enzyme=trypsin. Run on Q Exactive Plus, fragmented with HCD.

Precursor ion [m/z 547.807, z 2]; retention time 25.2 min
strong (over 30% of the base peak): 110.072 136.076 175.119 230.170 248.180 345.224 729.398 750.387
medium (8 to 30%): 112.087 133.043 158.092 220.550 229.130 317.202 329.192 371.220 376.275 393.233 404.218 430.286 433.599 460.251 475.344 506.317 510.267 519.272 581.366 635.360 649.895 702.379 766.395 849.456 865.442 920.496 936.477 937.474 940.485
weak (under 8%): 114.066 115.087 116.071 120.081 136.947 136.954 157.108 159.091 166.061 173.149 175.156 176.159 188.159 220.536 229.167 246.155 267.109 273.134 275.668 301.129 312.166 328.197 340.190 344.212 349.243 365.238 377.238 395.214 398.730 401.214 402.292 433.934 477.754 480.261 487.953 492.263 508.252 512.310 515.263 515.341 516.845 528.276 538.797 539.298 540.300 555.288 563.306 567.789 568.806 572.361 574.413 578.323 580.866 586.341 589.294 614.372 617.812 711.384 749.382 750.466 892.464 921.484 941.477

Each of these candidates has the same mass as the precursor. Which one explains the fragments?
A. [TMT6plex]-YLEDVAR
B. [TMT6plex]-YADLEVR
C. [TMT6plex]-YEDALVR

Option A, [TMT6plex]-YLEDVAR.

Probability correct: 99%
Fragment annotation: y1 = 175.119, y3 = 345.224, b4 = 750.387, tag ion = 230.170, imm Y = 136.076, y1-17 = 158.092, b5 = 849.456, b1 = 393.233, y2-17 = 229.130, y4 = 460.251, b6 = 920.496, b3 = 635.360, b2 = 506.317, y6 = 702.379, imm R-17 = 112.087, a1 = 365.238, y5 = 589.294, y3-17 = 328.197, y2 = 246.155, prec-18^2 13C = 539.298, y1-18 = 157.108, prec-18^2 = 538.797